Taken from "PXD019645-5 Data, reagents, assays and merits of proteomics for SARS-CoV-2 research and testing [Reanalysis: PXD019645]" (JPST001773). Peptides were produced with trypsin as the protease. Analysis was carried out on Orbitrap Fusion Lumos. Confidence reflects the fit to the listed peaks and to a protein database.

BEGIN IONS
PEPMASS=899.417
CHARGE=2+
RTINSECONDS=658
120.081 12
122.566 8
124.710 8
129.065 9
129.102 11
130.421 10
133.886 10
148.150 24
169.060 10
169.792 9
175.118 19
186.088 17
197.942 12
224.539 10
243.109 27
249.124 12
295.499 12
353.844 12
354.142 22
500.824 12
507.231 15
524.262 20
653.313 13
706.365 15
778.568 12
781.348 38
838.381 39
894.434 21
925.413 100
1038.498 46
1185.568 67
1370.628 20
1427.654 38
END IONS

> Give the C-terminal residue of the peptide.
Arginine, i.e. R.

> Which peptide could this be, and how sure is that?
* GQGGAGGQFLSGQEWYR 0.99

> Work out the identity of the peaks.
120.081 is imm. F | 129.065 is internal GA | 169.060 is b2-NH3 | 175.118 is y1 | 186.088 is b2 | 243.109 is b3 | 354.142 is b5-NH3 | 507.231 is y3-NH3 | 524.262 is y3 | 653.313 is y4 | 781.348 is y5 | 838.381 is y6 | 925.413 is y7 | 1038.498 is y8 | 1185.568 is y9 | 1370.628 is y11 | 1427.654 is y12

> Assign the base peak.
m/z: 925.413 | Ion: y7 | Description: the last 7 residues (SGQEWYR), charge 1+

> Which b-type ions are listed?
b2 and b3.